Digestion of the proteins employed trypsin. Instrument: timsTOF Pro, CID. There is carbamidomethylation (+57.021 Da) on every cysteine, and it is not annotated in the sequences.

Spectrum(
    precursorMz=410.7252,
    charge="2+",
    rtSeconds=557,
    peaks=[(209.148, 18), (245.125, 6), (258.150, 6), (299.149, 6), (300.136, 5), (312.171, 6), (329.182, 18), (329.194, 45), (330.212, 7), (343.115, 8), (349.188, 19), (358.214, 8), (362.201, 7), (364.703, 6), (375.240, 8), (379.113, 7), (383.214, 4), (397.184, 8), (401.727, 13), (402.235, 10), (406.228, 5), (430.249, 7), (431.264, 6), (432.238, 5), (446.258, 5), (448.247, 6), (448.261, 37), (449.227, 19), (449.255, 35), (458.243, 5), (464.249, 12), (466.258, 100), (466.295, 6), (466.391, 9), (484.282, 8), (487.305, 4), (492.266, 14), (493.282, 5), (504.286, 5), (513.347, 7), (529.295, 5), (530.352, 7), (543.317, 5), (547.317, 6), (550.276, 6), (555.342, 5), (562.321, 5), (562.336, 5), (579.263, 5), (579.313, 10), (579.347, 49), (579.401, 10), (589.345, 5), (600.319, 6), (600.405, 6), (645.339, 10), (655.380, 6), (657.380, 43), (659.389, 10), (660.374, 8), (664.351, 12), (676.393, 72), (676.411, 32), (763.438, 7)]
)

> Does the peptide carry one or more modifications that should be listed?
No modifications to list.

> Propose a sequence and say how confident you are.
{"GSPLHGPR": "near certain, 98%"}

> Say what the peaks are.
y3-NH3 (312.171); y3 (329.194); precursor-H2O++ (401.727); y4-H2O (448.247); y4-NH3 (449.227); y4 (466.258); b5 (492.266); y5-NH3 (562.321); y5 (579.347); y6 (676.393); y7 (763.438)

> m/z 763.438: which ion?
At m/z 763.438: y7, corresponding to the last 7 residues (SPLHGPR), charge 1+.

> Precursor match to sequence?
+0.9 ppm, based on a calculated m/z of 410.7248.

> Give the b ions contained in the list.
b5.